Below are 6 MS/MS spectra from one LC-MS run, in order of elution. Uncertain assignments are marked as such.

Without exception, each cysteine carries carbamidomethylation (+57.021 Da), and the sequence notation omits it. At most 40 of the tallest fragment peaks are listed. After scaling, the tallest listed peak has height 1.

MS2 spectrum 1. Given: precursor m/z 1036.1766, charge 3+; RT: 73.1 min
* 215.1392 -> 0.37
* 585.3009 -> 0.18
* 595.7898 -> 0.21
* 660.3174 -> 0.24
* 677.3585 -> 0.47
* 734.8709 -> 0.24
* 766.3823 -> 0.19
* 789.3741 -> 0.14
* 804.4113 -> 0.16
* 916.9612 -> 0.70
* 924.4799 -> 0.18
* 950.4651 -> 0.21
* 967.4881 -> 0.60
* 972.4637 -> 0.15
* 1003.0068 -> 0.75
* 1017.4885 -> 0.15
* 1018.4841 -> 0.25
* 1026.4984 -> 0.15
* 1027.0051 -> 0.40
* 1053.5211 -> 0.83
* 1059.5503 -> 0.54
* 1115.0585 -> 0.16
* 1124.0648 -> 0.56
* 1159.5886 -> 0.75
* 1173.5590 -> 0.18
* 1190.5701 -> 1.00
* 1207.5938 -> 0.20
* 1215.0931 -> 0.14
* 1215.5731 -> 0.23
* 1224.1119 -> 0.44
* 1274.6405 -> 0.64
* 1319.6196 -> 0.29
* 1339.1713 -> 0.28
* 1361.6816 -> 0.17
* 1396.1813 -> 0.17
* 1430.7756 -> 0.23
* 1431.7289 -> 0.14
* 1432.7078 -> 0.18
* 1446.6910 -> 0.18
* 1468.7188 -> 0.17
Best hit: TLTNQ[Deamidated]TEAELATPEGIYERPVDYLPER
Match confidence: 50%
Other contenders: TLTN[Deamidated]QTEAELATPEGIYERPVDYLPER (40%)
Protein: Prolyl 4-hydroxylase subunit alpha-2 (P4HA2, O15460)
Annotation (best match): [(677.3585, "y5"), (916.9612, "y15++"), (967.4881, "y16++"), (1003.0068, "y17++"), (1059.5503, "y18++"), (1124.0648, "y19++"), (1159.5886, "y20++"), (1224.1119, "y21++"), (1274.6405, "y22++"), (1339.1713, "y23++"), (1396.1813, "y24++"), (1446.6910, "y25++"), (215.1392, "b2"), (660.3174, "b6"), (789.3741, "b7"), (1173.5590, "b11"), (1215.5731, "b22++"), (1115.0585, "y19-H2O++"), (1215.0931, "y21-H2O++")]

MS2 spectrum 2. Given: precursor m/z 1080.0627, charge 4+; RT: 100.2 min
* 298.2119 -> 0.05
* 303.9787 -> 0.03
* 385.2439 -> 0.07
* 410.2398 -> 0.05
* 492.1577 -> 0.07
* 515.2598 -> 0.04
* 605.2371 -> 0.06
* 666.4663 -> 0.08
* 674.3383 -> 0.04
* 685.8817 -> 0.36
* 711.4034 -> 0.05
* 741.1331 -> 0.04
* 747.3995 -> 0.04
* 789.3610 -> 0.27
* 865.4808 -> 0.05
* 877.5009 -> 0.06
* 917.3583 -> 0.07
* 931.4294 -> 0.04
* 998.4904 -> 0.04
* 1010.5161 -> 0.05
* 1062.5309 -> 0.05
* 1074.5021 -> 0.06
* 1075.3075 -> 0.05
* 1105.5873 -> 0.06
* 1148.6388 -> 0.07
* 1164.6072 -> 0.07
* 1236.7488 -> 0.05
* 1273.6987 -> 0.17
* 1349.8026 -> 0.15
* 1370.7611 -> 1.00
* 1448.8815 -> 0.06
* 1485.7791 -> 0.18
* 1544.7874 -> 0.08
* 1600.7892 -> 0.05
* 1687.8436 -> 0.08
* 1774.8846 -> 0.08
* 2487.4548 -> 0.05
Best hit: YLDNVVNKQSVSPPIPHLRALLSSSDDPPAEVDIFELLK picked at isotope +1
Match confidence: 25%
Other contenders: YLDN[Deamidated]VVNKQSVSPPIPHLRALLSSSDDPPAEVDIFELLK (15%); YLDNVVN[Deamidated]KQSVSPPIPHLRALLSSSDDPPAEVDIFELLK (15%); YLDNVVNKQ[Deamidated]SVSPPIPHLRALLSSSDDPPAEVDIFELLK (5%)
Annotation (best match): [(877.5009, "y7"), (1273.6987, "y11"), (1370.7611, "y12"), (685.8817, "y12++"), (1485.7791, "y13"), (1600.7892, "y14"), (1687.8436, "y15"), (1774.8846, "y16"), (674.3383, "b12++"), (1075.3075, "precursor-H2O++++"), (298.2119, "ALL internal"), (385.2439, "ALLS internal")]

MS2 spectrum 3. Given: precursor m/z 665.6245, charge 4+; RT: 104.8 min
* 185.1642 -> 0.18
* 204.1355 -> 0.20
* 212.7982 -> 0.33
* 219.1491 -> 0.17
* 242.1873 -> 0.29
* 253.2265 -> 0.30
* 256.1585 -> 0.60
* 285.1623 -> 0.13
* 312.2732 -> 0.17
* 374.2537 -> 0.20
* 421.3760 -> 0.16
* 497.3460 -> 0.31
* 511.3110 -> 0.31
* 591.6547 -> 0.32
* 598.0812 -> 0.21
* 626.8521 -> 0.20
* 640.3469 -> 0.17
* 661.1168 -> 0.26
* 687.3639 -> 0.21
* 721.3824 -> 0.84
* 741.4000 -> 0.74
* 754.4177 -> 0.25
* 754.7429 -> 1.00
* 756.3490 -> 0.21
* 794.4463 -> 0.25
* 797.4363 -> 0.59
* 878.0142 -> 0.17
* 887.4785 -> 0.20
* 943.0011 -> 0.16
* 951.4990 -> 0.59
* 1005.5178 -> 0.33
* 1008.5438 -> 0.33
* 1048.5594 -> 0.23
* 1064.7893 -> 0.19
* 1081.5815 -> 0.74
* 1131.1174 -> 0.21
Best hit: GVLKVFLENVIRDAVTYTEHAKR picked at isotope +1
Match confidence: 90%
Explained intensity: 56%
Bonds covered: 11 of 22
Protein: Histone H4 (H4C1, P62805)
Annotation: [(374.2537, "y3"), (511.3110, "y4"), (256.1585, "y4++"), (640.3469, "y5"), (741.4000, "y6"), (1005.5178, "y8"), (591.6547, "y15+++"), (951.4990, "y16++"), (1081.5815, "y18++"), (721.3824, "y18+++"), (1131.1174, "y19++"), (754.4177, "y19+++"), (598.0812, "y20++++"), (497.3460, "b5"), (878.0142, "b16++"), (242.1873, "a3"), (661.1168, "precursor-NH3++++")]

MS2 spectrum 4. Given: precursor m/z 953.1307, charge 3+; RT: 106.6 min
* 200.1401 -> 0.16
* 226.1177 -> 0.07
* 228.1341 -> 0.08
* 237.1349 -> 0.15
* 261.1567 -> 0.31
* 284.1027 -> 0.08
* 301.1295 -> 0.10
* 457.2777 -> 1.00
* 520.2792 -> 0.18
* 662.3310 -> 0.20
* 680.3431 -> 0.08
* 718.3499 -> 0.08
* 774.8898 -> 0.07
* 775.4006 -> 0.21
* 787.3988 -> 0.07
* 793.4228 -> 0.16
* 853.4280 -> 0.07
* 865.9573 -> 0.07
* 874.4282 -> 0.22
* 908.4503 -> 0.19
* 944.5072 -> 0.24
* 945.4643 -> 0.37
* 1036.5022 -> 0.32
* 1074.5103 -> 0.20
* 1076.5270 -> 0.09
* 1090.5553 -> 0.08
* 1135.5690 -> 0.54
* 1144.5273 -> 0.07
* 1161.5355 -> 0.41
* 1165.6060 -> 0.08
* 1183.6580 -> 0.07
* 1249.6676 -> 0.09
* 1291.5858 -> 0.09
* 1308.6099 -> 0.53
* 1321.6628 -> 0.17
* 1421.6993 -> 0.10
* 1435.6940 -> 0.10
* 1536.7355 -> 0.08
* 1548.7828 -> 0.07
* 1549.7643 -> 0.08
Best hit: VHNESILDQVWNIFSEASNSEPVNK picked at isotope +1
Match confidence: 90%
Explained intensity: 83%
Bonds covered: 16 of 24
Protein: Cell growth-regulating nucleolar protein (LYAR, Q9NX58)
Annotation: [(261.1567, "y2"), (457.2777, "y4"), (787.3988, "y7"), (874.4282, "y8"), (945.4643, "y9"), (1074.5103, "y10"), (1161.5355, "y11"), (1308.6099, "y12"), (1421.6993, "y13"), (237.1349, "b2"), (680.3431, "b6"), (793.4228, "b7"), (908.4503, "b8"), (1036.5022, "b9"), (1135.5690, "b10"), (1321.6628, "b11"), (1435.6940, "b12"), (718.3499, "b12++"), (1548.7828, "b13"), (774.8898, "b13++"), (1144.5273, "y11-NH3"), (1291.5858, "y12-NH3"), (662.3310, "b6-H2O"), (775.4006, "b7-H2O"), (200.1401, "QV-CO internal"), (228.1341, "QV internal"), (301.1295, "WN internal")]

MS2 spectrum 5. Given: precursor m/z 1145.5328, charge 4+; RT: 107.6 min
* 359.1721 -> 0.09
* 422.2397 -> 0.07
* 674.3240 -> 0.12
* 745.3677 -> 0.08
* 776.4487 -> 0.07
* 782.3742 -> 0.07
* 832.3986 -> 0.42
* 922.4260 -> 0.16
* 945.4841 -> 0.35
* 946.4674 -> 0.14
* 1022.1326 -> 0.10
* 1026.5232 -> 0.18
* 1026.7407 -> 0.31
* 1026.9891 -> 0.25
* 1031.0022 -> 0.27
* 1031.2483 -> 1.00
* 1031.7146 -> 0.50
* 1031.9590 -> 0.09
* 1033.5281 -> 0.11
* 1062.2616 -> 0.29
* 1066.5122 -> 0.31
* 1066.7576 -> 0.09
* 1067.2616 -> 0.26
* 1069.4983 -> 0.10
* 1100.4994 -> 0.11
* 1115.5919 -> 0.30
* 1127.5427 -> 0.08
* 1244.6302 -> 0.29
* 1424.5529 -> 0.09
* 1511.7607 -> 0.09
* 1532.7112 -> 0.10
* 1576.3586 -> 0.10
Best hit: RAAPFNNWM[Oxidation]ESAMEDLQDMFIVHTIEEIEGLISAHDQFK
Match confidence: 30%
Other contenders: RAAPFNNWMESAM[Oxidation]EDLQDMFIVHTIEEIEGLISAHDQFK (15%); RAAPFNNWMESAMEDLQDM[Oxidation]FIVHTIEEIEGLISAHDQFK (15%)
Annotation (best match): [(422.2397, "y3"), (674.3240, "y5"), (745.3677, "y6"), (832.3986, "y7"), (945.4841, "y8"), (1115.5919, "y10"), (1244.6302, "y11"), (1033.5281, "y18++"), (359.1721, "PFN internal")]

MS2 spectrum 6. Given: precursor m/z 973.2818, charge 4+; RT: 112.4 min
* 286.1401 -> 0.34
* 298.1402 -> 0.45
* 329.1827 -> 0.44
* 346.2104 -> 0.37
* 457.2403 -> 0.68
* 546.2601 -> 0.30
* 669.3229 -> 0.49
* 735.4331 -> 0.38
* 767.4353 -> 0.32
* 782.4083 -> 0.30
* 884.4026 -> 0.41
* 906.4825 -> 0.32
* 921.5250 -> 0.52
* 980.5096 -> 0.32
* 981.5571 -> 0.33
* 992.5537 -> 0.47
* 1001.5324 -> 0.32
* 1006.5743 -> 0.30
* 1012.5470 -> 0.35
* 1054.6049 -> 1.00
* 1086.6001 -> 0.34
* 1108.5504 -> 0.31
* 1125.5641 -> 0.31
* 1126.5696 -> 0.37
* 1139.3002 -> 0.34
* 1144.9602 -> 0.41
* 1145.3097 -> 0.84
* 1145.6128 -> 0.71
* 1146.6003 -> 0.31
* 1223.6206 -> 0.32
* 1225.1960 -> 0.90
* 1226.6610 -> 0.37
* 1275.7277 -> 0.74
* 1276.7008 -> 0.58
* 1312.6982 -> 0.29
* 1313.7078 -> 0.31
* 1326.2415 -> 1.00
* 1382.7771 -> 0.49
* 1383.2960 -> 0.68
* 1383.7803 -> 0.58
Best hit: TLNQPDSQLQLTTGNGLFLSEGLKLVDKFLEDVKK picked at isotope +1
Match confidence: 90%
Explained intensity: 39%
Bonds covered: 9 of 34
Protein: Alpha-1-antitrypsin (SERPINA1, P01009)
Annotation: [(1054.6049, "y18++"), (1225.1960, "y22++"), (1275.7277, "y23++"), (1326.2415, "y24++"), (1382.7771, "y25++"), (1144.9602, "y31+++"), (329.1827, "b3"), (457.2403, "b4"), (669.3229, "b6"), (884.4026, "b8"), (1125.5641, "b10"), (1126.5696, "b10 isotope")]

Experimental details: This sample is of Homo sapiens origin. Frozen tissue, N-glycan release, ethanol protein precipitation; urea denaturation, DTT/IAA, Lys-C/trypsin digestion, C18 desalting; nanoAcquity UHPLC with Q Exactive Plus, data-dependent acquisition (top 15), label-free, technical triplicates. Conditions of this sample: material: lung tissue; clinical group: lung adenocarcinoma tumor; method: nanoLC-MS/MS, Q Exactive Plus, data-dependent, label-free. Digestion enzyme: trypsin. Precursors were fragmented using HCD.